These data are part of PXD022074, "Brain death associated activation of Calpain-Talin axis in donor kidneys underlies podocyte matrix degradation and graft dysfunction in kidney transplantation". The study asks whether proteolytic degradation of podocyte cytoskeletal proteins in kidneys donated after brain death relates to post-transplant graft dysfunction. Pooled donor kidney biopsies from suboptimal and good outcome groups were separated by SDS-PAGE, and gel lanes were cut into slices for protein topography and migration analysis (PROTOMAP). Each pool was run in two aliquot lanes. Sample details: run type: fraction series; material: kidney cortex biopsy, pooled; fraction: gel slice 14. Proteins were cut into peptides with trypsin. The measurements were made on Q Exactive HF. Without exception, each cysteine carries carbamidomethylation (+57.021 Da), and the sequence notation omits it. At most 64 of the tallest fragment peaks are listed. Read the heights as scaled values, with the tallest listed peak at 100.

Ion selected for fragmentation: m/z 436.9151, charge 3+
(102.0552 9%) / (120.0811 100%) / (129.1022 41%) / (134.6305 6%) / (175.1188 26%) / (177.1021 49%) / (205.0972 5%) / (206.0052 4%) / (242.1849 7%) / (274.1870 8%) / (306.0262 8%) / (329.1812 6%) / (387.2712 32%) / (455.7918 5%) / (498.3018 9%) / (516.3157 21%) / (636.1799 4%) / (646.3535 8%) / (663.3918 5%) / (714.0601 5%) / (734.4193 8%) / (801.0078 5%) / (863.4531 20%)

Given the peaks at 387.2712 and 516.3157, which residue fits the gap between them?
Gap of 129.0445 observed, consistent with residue mass 129.0426 for glutamate (E).

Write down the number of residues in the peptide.
Its length is 11 residues.

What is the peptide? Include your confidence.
{"GFLKEAFELVR": 0.99}

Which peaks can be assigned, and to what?
  102.0552 imm E
  120.0811 imm F
  175.1188 y1
  177.1021 a2
  205.0972 b2
  242.1849 LK internal
  274.1870 y2
  329.1812 KEA internal
  387.2712 y3
  498.3018 y4-H2O
  516.3157 y4
  646.3535 b6
  734.4193 y6